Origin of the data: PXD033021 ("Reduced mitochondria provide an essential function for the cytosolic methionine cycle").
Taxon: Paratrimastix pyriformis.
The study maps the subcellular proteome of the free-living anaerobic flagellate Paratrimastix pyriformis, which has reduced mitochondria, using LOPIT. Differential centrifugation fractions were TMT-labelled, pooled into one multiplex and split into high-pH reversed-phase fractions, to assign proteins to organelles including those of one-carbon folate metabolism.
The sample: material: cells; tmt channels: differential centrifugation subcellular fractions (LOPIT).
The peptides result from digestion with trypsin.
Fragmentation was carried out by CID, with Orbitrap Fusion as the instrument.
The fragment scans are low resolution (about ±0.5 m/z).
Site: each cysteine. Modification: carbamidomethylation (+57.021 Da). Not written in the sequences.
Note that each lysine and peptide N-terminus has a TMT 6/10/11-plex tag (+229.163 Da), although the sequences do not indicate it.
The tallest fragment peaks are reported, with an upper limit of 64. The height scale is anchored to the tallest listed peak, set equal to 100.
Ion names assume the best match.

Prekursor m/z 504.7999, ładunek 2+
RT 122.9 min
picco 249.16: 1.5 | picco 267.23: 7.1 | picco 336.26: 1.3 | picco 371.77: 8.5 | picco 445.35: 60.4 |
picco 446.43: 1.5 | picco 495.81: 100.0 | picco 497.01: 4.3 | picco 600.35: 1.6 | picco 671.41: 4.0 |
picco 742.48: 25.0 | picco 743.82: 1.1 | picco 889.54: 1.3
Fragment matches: [(267.23, "y2"), (600.35, "b4"), (671.41, "b5"), (742.48, "b6"), (889.54, "b7"), (249.16, "y2-H2O"), (495.81, "p-H2O++")]
Candidates, best first:
1) IASVAAFT: 0.99
Monoisotopic mass: 1007.5854 Da
Precursor mass error: -0.2 ppm
Matched intensity: 65%
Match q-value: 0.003
Protein: Large subunit ribosomal protein L38e (PAPYR_7711, A0ABQ8UC90)
Protein's organism: Paratrimastix pyriformis
Cleavage: one end was not made by the enzyme